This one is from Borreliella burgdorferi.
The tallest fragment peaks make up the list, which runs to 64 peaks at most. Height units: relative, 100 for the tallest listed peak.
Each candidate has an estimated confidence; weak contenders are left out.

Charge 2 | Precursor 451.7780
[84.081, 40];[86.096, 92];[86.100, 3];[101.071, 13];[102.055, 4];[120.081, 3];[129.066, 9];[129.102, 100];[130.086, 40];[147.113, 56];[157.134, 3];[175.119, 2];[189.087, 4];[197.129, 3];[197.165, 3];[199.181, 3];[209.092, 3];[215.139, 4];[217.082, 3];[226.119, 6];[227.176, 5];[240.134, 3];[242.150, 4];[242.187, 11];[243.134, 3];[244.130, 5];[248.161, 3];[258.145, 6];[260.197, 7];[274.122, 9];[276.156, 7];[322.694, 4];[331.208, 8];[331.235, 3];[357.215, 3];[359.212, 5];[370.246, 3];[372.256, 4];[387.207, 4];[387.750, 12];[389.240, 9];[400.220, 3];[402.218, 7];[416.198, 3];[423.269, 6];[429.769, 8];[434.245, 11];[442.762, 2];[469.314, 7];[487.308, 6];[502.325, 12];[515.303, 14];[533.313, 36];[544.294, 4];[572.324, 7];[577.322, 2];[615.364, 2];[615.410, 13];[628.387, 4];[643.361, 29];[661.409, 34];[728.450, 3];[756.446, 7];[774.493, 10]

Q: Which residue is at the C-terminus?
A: Lysine, written K.

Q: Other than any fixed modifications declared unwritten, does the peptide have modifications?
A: Yes: carbamidomethylation on C3.

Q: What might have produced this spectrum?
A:
1) ILC[Carbamidomethyl]KGALK (99%)

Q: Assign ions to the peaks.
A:
84.081,immonium K-NH3
86.096,immonium L/I
129.102,y1-H2O+
130.086,y1-NH3+
147.113,y1+
199.181,a2+
227.176,b2+
242.150,GAL internal
242.187,y2-H2O+
260.197,y2+
331.235,y3+
359.212,a3+
370.246,y4-H2O+
387.207,b3+
402.218,LC[Carbamidomethyl]K internal
487.308,a4+
515.303,b4+
572.324,b5+
615.364,a6+
643.361,b6+
728.450,a7+
756.446,b7+

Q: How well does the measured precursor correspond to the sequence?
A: That is an error of -0.5 ppm, since the calculated m/z is 451.7782.

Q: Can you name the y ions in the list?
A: y1, y2 and y3.

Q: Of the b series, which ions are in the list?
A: b2, b3, b4, b5, b6 and b7.

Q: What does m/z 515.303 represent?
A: That's b4+ at m/z 515.303, in other words the first 4 residues (ILCK), charge 1+.